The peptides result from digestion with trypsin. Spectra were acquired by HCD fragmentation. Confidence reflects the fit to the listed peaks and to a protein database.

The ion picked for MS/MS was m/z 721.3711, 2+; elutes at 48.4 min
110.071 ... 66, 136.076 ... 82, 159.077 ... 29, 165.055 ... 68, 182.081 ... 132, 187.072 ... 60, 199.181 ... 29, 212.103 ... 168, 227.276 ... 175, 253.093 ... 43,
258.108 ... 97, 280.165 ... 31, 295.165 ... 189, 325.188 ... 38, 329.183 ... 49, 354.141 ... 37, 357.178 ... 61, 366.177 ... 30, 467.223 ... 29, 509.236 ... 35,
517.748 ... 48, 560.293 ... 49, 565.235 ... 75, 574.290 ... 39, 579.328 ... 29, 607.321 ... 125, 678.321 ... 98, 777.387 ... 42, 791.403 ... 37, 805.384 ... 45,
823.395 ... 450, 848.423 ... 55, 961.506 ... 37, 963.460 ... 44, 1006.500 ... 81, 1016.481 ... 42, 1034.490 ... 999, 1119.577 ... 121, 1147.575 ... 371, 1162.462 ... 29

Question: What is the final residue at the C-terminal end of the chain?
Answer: Tyrosine, i.e. Y.

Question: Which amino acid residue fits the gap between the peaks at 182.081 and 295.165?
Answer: Here the gap is 113.084, a match for leucine or isoleucine (L/I) with its residue mass of 113.084.

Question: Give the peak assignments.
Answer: 182.081 = y1, 295.165 = y2, 187.072 = b2, 258.108 = b3, 357.178 = b4, 607.321 = b6, 823.395 = b8, 1034.490 = b10, 517.748 = b10++, 1147.575 = b11, 574.290 = b11++, 805.384 = b8-H2O, 1016.481 = b10-H2O, 509.236 = b10-NH3++, 159.077 = a2, 329.183 = a4, 579.328 = a6, 1006.500 = a10, 1119.577 = a11, 212.103 = internal PN, 253.093 = internal HD, 325.188 = internal PNI, 354.141 = internal HDT, 366.177 = internal LHD, 467.223 = internal LHDT, 110.071 = immonium H, 136.076 = immonium Y

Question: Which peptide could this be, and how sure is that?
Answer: ADAVLHDTPNILY
How sure: 0.99

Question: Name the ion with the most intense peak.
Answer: mz=1034.490; ion=b10; description=the first 10 residues (ADAVLHDTPN), charge 1+

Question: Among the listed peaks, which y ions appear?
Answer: y1 and y2.

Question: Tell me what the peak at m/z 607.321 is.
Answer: Ion b6 is the peak at m/z 607.321: the first 6 residues (ADAVLH), charge 1+.